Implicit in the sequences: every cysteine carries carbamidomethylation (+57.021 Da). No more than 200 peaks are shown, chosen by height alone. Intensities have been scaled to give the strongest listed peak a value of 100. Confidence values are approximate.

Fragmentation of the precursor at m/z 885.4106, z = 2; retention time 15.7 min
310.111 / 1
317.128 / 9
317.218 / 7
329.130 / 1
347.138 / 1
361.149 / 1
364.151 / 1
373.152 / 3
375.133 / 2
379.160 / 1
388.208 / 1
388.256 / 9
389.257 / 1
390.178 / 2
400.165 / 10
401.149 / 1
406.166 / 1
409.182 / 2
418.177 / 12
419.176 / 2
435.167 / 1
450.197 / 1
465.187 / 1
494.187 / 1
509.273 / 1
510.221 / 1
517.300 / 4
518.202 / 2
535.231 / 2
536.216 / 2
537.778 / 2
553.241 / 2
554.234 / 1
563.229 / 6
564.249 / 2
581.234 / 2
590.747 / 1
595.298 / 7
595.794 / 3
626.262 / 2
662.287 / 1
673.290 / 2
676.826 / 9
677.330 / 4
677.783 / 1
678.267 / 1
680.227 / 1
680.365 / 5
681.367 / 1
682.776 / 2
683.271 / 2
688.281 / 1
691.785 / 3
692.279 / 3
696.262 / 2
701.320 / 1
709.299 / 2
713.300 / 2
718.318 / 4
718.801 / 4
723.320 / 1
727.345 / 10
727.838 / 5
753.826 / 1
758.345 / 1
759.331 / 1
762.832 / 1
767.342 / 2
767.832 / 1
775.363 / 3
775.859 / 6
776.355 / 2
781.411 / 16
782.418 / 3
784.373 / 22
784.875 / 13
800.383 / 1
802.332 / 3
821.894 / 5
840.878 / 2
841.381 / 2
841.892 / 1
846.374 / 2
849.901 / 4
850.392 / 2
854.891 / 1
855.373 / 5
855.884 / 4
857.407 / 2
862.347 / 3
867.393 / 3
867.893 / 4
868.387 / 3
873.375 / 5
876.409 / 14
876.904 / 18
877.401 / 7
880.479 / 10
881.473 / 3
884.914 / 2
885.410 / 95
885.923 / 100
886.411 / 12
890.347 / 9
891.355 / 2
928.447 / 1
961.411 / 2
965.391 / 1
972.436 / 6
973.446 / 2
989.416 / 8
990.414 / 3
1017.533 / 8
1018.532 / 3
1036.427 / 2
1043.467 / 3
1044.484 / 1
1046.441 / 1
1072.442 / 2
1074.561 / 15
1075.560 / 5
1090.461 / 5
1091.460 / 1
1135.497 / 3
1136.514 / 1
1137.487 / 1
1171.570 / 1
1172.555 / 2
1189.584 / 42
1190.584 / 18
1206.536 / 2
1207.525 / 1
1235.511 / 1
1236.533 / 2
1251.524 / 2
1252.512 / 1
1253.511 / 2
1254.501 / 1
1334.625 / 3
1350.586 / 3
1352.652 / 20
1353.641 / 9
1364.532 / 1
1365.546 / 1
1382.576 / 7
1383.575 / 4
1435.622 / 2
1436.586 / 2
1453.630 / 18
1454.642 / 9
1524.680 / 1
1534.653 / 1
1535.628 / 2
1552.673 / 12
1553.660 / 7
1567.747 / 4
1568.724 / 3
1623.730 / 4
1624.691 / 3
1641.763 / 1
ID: AMNTYN[Deamidated]GHVTYEAVAK (0.99)
Chemical formula: C77H116N20O26S
Theoretical neutral mass: 1768.8090 Da
Matched intensity: 64%
Bonds covered: 15 of 15
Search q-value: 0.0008
Neutral mass: 1768.807 Da
Ions assigned: 317.218: y3, 388.256: y4, 517.300: y5, 680.365: y6, 781.411: y7, 880.479: y8, 1017.533: y9, 509.273: y9(2+), 1074.561: y10, 537.778: y10(2+), 1189.584: y11, 595.298: y11(2+), 1352.652: y12, 676.826: y12(2+), 727.345: y13(2+), 1567.747: y14, 784.373: y14(2+), 849.901: y15(2+), 317.128: b3, 418.177: b4, 581.234: b5, 696.262: b6, 890.347: b8, 989.416: b9, 1090.461: b10, 1253.511: b11, 1382.576: b12, 691.785: b12(2+), 1552.673: b14, 1623.730: b15, 1171.570: y11-H2O, 1172.555: y11-NH3, 1334.625: y12-H2O, 775.363: y14-H2O(2+), 775.859: y14-NH3(2+), 840.878: y15-H2O(2+), 400.165: b4-H2O, 401.149: b4-NH3, 563.229: b5-H2O, 678.267: b6-H2O, 1072.442: b10-H2O, 1235.511: b11-H2O, 1365.546: b12-NH3, 682.776: b12-H2O(2+), 1436.586: b13-NH3, 718.801: b13-NH3(2+), 1534.653: b14-H2O, 1535.628: b14-NH3, 767.832: b14-H2O(2+), 390.178: a4, 553.241: a5, 862.347: a8, 1524.680: a14, 876.409: precursor-H2O(2+), 876.904: precursor-NH3(2+), 885.410: precursor(2+), 329.130: MNT-H2O internal, 347.138: MNT internal, 361.149: NTY-H2O internal, 364.151: YEA internal, 379.160: NTY internal, 409.182: N[Deamidated]GHV internal, 494.187: NTYN[Deamidated] internal, 389.257: y4+i, 419.176: b4+i, 595.794: y11(2+)+i, 677.330: y12(2+)+i, 681.367: y6+i, 776.355: y14-NH3(2+)+i, 782.418: y7+i, 784.875: y14(2+)+i, 841.381: y15-H2O(2+)+i, 877.401: precursor-NH3(2+)+i, 891.355: b8+i, 990.414: b9+i, 1018.532: y9+i, 1075.560: y10+i, 1091.460: b10+i, 1190.584: y11+i, 1383.575: b12+i

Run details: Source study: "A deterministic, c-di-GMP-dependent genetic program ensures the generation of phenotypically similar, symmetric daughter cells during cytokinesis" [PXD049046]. The biological material was derived from Myxococcus xanthus. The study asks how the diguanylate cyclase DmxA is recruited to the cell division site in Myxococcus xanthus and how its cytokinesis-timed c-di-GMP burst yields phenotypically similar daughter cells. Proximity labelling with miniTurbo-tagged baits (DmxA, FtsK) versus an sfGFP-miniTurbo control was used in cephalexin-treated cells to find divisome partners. Sample conditions: material: cells; treatment: biotin 100 µM and cephalexin 35 µg/ml; time: 4 h; medium: 1% CTT liquid medium; extract: streptavidin enrichment of biotinylated proteins, on-bead tryptic digest. Digestion of the proteins employed trypsin. For these measurements the instrument was Orbitrap Exploris 480 and fragmentation was done by HCD.